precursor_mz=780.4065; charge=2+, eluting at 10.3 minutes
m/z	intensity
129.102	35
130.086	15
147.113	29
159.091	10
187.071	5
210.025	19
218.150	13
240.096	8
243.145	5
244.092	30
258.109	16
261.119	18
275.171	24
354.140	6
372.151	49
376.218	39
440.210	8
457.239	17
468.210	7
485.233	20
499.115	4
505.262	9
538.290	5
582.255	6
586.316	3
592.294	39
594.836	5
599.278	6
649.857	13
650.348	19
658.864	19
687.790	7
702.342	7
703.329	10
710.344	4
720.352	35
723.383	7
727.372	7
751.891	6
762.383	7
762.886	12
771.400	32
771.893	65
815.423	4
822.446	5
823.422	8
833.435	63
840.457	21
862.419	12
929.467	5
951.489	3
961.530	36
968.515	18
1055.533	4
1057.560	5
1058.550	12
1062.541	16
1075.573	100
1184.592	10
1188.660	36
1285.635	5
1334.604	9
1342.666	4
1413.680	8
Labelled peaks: 129.102 y1-H2O, 130.086 y1-NH3, 147.113 y1, 187.071 internal GE, 218.150 y2, 240.096 internal EQ-H2O, 243.145 internal NK, 244.092 b3, 258.109 internal EQ, 275.171 y3, 354.140 b4-H2O, 372.151 b4, 376.218 y4, 457.239 a5, 468.210 b5-NH3, 485.233 b5, 505.262 y5, 538.290 y10++, 582.255 b6-NH3, 586.316 y11-NH3++, 592.294 y6, 594.836 y11++, 599.278 b6, 649.857 y12-H2O++, 650.348 y12-NH3++, 658.864 y12++, 702.342 y7-H2O, 703.329 y7-NH3, 710.344 b7-NH3, 720.352 y7, 723.383 y13++, 727.372 b7, 751.891 y14++, 771.400 precursor-H2O++, 771.893 precursor-NH3++, 815.423 y8-H2O, 822.446 b8-H2O, 823.422 b8-NH3, 833.435 y8, 840.457 b8, 951.489 b9-NH3, 961.530 y9, 968.515 b9, 1057.560 y10-H2O, 1058.550 y10-NH3, 1075.573 y10, 1184.592 b11, 1188.660 y11, 1285.635 b12, 1342.666 b13
Best candidate: GGEQINKLQSETGAK, probability 99%
Molecular formula: C64H110N20O25
Error: +2.1 ppm
Cleavages seen: 14 of 14
Protein match: Far upstream element-binding protein 3 (FUBP3, A0A2B4SA51)
Position in protein: 129-143
Taxon: Stylophora pistillata
Observed mass: 1558.798 Da

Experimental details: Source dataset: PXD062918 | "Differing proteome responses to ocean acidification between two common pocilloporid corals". The material is from Stylophora pistillata. The study asks how two pocilloporid corals, Stylophora pistillata and Pocillopora damicornis, adjust their proteomes to ocean acidification. Colonies were kept for about two months in seawater at control (~480 ppm), moderate (~940 ppm) or high (~2800 ppm) pCO2, and whole-body tissue was analysed by label-free quantitative proteomics with three or more replicates per species and treatment. Sample conditions: material: whole body tissue; treatment: seawater pCO2 ~940 ppm; time: 62 days; medium: seawater at 28 C; method: Q Exactive HF, label-free. Digestion of the proteins employed trypsin. The method of fragmentation was HCD.